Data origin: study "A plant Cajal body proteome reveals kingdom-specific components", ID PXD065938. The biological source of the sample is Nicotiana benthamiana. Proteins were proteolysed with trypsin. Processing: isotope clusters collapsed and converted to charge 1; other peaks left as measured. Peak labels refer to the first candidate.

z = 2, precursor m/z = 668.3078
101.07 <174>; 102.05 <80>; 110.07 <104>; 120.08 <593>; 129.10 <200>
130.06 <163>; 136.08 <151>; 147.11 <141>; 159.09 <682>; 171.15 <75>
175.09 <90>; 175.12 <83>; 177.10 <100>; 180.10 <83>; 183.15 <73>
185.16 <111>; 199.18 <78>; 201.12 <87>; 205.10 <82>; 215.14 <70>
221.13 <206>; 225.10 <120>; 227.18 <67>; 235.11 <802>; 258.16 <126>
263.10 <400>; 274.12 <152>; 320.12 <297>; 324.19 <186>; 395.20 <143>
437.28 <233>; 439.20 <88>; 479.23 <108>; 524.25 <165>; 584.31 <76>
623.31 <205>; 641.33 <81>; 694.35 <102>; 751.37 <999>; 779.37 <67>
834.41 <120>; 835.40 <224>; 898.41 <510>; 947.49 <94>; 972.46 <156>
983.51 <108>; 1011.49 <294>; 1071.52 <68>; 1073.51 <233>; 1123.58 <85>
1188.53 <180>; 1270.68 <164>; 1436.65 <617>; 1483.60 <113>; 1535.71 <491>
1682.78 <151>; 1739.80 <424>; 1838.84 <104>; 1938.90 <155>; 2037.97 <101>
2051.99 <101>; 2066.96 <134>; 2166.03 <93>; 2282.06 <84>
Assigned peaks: y1 147.11; y4 479.23; y8 835.40; y9 972.46; y10 1073.51; y11 1188.53; b2 263.10; y1-H2O 129.10; y2-NH3 201.12; a2 235.11; imm. H 110.07; imm. F 120.08
Suggested sequence: FDTHDAAVTC[Carbamidomethyl]AK (strong, 90%)
Formula: C56H86N16O20S; Theoretical neutral mass: 1334.5925 Da; Bond coverage: 6 of 11; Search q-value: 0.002; Neutral mass: 1334.601 Da; Specificity: one end was not made by the enzyme